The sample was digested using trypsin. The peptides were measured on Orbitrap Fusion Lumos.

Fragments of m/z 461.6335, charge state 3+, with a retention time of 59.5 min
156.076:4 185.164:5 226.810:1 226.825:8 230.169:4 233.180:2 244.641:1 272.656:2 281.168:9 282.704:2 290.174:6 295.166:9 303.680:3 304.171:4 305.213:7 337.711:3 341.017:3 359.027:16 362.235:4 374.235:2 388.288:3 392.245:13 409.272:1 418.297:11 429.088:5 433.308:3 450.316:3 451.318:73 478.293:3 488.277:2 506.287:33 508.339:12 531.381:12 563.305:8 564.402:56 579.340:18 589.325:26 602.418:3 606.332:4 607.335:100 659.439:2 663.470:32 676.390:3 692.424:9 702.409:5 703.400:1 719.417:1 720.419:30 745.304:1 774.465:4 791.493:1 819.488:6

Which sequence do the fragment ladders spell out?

Neutral precursor mass: 1381.879 Da, from m/z 461.6335 at charge 3+.

y series, reading in from the C-terminus, initial value water plus a proton (19.018):
y1 451.318: +432.300 = K(+304.21)
y2 564.402: +113.084 = L/I
y3 663.470: +99.068 = V
Gap from the last y ion to MH+: 719.42 = a gap of unknown composition

From a start of one proton (1.007), the b ions read from the N-terminal end:
b1 392.245: +391.238 = S with the terminal +304.21
b2 506.287: +114.042 = N
b3 607.335: +101.048 = T
b4 720.419: +113.084 = L/I
b5 819.488: +99.069 = V
MH+ minus water minus the last b ion: 545.39 = a gap that fits K(+304.21) + L/I (order open)

The peptide that matches is [+304.2071]-SNTIVLK[+304.2071], with a calculated mass of 1381.879 Da. These steps cannot tell L from I.

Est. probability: 0.99
Ions assigned: 607.34 [b3], 451.32 [y1], 564.40 [y2], 506.29 [b2], 663.47 [y3], 720.42 [b4], 589.33 [b3-H2O], 579.34 [a3], 392.25 [b1], 692.42 [a4], 305.21 [whole tag], 819.49 [b5], 702.41 [b4-H2O], 433.31 [y1-H2O], 478.29 [a2], 488.28 [b2-H2O], 282.70 [y2++], 791.49 [a5]